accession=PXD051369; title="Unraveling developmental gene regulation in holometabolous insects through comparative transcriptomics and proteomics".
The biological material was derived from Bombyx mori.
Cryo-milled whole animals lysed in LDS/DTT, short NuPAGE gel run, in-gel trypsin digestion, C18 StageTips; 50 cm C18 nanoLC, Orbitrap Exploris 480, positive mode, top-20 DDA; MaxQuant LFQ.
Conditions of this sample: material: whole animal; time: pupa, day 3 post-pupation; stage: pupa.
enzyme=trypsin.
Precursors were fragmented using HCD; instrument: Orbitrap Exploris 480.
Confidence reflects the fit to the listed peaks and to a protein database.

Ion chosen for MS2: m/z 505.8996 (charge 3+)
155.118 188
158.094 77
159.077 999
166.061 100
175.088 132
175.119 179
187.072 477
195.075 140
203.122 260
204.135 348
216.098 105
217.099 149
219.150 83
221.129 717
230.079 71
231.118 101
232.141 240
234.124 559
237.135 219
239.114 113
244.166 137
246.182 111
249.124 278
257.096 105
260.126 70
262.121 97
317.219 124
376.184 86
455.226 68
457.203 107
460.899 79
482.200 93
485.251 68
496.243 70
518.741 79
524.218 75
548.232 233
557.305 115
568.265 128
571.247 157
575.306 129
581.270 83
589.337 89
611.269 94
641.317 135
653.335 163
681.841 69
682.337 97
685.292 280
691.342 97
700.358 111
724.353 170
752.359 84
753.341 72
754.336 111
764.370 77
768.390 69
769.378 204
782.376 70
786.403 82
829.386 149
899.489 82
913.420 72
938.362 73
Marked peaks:
y2 204.14
a2 234.12
b2 262.12
y4 376.18
y6 548.23
y12^2 571.25
y7 685.29
ID: NFLGGDNIHGDGN(+0.98)GK [85%]
Modified residues: deamidation on N13 | Calculated monoisotopic mass: 1514.6750 Da | Precursor error: +1.3 ppm | Intensity explained: 17% | Backbone bonds with an ion: 6 of 14 | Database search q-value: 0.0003 | Precursor neutral mass: 1514.677 Da | Stretches of unproven order: N1-F2, G4-I8, G10-D11, G12-N13, G14-K15